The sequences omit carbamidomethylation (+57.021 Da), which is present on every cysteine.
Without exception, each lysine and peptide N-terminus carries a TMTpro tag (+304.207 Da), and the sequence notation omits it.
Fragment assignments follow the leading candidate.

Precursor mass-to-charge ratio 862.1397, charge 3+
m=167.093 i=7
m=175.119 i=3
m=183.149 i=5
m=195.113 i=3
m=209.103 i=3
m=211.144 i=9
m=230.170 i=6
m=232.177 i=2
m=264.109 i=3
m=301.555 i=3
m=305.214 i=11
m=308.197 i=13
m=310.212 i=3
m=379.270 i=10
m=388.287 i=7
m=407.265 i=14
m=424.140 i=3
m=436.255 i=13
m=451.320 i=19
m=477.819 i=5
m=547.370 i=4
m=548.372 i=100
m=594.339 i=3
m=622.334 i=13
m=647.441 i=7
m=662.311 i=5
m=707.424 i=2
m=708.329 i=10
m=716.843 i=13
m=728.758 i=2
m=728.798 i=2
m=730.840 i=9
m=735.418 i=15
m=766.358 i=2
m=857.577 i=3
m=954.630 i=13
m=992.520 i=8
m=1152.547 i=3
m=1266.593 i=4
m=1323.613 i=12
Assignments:
y1 +K 451.320
y2 +P 548.372
y3 +V 647.441
y5 +PL 857.577
y6 +P 954.630
y6²⁺ 477.819
b1 +M 436.255
b2 +W 622.334
b3 +I 735.418
b5 +QE 992.520
b6 +C 1152.547
b7 +N 1266.593
b8 +G 1323.613
b9²⁺ +H 730.840
b10²⁺ +A 766.358
a2 594.339
a3 707.424
PL-CO internal 183.149
PP internal 195.113
HA internal 209.103
PL internal 211.144
PPL internal 308.197
PLV internal 310.212
VPPL internal 407.265
cleaved tag 305.214
Proposed peptide: MWIQECNGHAVPPLVPK
Reliability: almost certain
Modifications: only the fixed ones
Monoisotopic mass: 2583.3951 Da
Precursor mass error: +0.8 ppm
Share of listed intensity explained: 78%
Cleavages seen: 14 of 16
Protein match: small monomeric GTPase (Rab33a, D3ZCU8)
Residues: 130-146
Protein's organism: Rattus norvegicus
Neutral mass: 2583.397 Da
Order not shown by the fragments: Q4-E5, P13-L14

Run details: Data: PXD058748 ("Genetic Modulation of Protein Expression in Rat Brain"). Organism of origin: Rattus norvegicus. Experimental condition: material: whole brain. Digested with trypsin. Fragmentation by HCD; spectra measured on Orbitrap Fusion.